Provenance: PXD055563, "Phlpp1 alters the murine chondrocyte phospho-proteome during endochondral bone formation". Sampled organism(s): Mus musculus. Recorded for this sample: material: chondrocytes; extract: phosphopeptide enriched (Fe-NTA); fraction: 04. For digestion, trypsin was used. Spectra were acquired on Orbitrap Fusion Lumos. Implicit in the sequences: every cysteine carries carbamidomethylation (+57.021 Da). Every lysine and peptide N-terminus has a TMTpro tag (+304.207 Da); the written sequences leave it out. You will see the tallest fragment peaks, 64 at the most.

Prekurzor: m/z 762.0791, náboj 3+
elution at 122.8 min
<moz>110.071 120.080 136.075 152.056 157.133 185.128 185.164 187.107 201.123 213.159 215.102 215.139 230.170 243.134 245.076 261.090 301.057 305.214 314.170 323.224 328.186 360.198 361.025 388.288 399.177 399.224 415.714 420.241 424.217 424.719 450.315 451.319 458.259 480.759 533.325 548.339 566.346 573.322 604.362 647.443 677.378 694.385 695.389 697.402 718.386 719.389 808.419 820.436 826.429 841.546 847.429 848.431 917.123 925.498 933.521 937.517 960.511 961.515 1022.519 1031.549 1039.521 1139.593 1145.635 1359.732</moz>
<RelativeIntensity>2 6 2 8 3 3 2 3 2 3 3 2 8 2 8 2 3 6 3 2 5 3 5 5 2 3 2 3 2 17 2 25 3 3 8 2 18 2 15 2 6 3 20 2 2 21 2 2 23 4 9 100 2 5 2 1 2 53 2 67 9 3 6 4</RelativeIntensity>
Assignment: DLADELALVDVMEDK (0.99)
Molecular formula: C87[13C]14H168N18[15N]4O34S
Precursor mass error: -0.5 ppm
Source protein: L-lactate dehydrogenase A chain (Ldha, P06151)
Taxon: Mus musculus
Precursor neutral mass: 2283.215 Da
Stretches of unproven order: A7-L8, V9-D10
Assignments: b5 at 848.431, b6 at 961.515, y1 at 451.319, y4 at 826.429, b4 at 719.389, y3 at 695.389, y2 at 566.346, b3 at 604.362, b2 at 533.325, int DE at 245.076, b8 at 1145.635, cleaved tag at 305.214, y3-H2O at 677.378, y5 at 925.498, int LVD at 328.186, b10 at 1359.732, int VD at 215.102, int ELA at 314.170, y7 at 1139.593, int ALVD at 399.224, b1 at 420.241, int LA at 185.128, int LV at 213.159, int VD-CO at 187.107, int LA-CO at 157.133, a6 at 933.521, y6-H2O at 1022.519, int LV-CO at 185.164, y2-H2O at 548.339, a5 at 820.436, int EL at 243.134, int EL-CO at 215.139, int ME at 261.090, y4-H2O at 808.419